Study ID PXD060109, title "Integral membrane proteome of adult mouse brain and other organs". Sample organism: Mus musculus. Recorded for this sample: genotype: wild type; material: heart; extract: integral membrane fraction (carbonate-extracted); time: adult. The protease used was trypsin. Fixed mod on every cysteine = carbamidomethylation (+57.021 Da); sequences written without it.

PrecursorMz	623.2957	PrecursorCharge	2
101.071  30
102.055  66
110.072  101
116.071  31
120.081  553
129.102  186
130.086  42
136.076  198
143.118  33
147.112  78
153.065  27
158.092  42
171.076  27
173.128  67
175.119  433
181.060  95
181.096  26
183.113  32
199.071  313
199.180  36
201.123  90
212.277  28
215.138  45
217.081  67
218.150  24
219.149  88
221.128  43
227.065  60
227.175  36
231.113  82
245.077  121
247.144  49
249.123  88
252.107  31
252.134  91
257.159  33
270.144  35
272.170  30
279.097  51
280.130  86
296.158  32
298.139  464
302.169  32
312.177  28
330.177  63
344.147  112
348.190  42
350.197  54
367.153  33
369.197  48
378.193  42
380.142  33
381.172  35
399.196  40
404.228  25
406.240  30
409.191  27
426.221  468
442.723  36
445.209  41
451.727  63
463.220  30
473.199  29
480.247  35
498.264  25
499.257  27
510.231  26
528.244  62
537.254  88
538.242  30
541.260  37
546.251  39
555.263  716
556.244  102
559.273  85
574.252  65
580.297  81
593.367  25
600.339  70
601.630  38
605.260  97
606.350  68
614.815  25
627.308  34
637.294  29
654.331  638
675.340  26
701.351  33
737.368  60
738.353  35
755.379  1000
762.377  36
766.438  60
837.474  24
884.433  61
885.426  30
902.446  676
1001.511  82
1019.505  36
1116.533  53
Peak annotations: 175.119 y(1) +R | 312.177 y(2) +H | 369.197 y(3) +G | 426.221 y(4) +G | 555.263 y(5) +E | 654.331 y(6) +V | 755.379 y(7) +T | 378.193 y(7) 2+ | 902.446 y(8) +F | 451.727 y(8) 2+ | 1001.511 y(9) +V | 1116.533 y(10) +S[Formyl] | 245.077 b(2) +ES[Formyl] | 344.147 b(3) +V | 158.092 y(1)-NH3 | 409.191 y(4)-NH3 | 537.254 y(5)-H2O | 737.368 y(7)-H2O | 738.353 y(7)-NH3 | 884.433 y(8)-H2O | 885.426 y(8)-NH3 | 442.723 y(8)-H2O 2+ | 227.065 b(2)-H2O | 473.199 b(4)-H2O | 574.252 b(5)-H2O | 102.055 a(1) | 217.081 a(2) | 173.128 internal-TV-CO | 183.113 internal-TV-H2O | 201.123 internal-TV | 219.149 internal-VF-CO | 221.128 internal-FT-CO | 231.113 internal-FT-H2O | 247.144 internal-VF | 249.123 internal-FT | 252.107 internal-GGH | 348.190 internal-VFT | 463.220 internal-S[Formyl]VFT | 110.072 Imm-H | 120.081 Imm-F
Matches:
1. ES[Formyl]VFTVEGGHR, 75%
2. [Formyl]-ESVFTVEGGHR, 15%
Source protein: Prohibitin-2 (Phb2, O35129) | Protein positions: 38-48 | Protein's organism: Mus musculus